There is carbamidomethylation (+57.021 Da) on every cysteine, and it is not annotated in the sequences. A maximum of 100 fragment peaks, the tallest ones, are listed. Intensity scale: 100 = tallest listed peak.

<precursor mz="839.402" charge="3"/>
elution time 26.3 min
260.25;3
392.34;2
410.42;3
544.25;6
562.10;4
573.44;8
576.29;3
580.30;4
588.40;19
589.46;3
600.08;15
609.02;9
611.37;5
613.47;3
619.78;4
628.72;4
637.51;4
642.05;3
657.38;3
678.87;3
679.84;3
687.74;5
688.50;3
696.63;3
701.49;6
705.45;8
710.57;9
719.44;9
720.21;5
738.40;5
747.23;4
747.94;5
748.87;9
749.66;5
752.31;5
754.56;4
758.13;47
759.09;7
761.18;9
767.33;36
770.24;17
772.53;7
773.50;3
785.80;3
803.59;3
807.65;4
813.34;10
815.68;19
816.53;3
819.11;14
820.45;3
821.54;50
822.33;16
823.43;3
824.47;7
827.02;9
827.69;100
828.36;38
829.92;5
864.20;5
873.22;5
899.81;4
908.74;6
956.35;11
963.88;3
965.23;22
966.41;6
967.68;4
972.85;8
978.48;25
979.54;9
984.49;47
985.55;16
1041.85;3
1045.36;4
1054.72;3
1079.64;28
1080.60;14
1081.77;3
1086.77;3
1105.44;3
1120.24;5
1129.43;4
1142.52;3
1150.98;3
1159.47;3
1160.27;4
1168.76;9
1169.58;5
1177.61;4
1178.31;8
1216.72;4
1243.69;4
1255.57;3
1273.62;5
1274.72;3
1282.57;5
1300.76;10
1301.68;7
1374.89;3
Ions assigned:
| m/z | ion |
|---|---|
| 410.42 | y3 +TQR[+6.0201] |
| 573.44 | y4 +Y |
| 701.49 | y5 +Q |
| 978.48 | y7 +YN |
| 1079.64 | y8 +T |
| 1216.72 | y9 +H |
| 609.02 | y9²⁺ |
| 1273.62 | y10 +G |
| 738.40 | y12²⁺ +TT |
| 767.33 | y13²⁺ +G |
| 824.47 | y14²⁺ +D |
| 873.22 | y15²⁺ +P |
| 965.23 | y17²⁺ +PS |
| 1177.61 | y22²⁺ |
| 260.25 | b2 +R[+6.0201]P |
| 588.40 | b6 |
| 772.53 | b8 +PS |
| 984.49 | b10 +PD |
| 1142.52 | b12 +GT |
| 1243.69 | b13 +T |
| 1300.76 | b14 +G |
| 719.44 | b15²⁺ +H |
| 770.24 | b16²⁺ +T |
| 972.85 | b19²⁺ +YNQ |
| 392.34 | y3-H2O |
| 758.13 | y13-H2O²⁺ |
| 761.18 | b16-H2O²⁺ |
| 710.57 | b15-H2O²⁺ or y19³⁺ |
| 815.68 | y6 or y14-H2O²⁺ |
| 1168.76 | b22²⁺ or y22-H2O²⁺ |
| 589.46 | b6 13C |
| 773.50 | b8 13C |
| 979.54 | y7 13C |
| 985.55 | b10 13C |
| 1080.60 | y8 13C |
| 1274.72 | y10 13C |
| 1301.68 | b14 13C |
Proposed sequence: R[+6.0201]PGAAEPSPDGTTGHTYNQYTQR[+6.0201] - secure, 99%
Formula: C93[13C]12H158N34O38 | Bonds covered: 15 of 22 | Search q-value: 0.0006 | Residues whose order the peaks leave open: G3-E6, P7-S8, Y17-N18, T21-R23

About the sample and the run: Material from Mus musculus was analysed. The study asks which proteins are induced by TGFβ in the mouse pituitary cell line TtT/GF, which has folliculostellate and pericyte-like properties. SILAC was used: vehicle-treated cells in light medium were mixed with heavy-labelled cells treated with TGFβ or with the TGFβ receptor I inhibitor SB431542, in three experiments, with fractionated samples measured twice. Protein cleavage by trypsin. Instrument | LTQ Orbitrap. Low-resolution MS/MS; allow 0.5 m/z on fragment masses.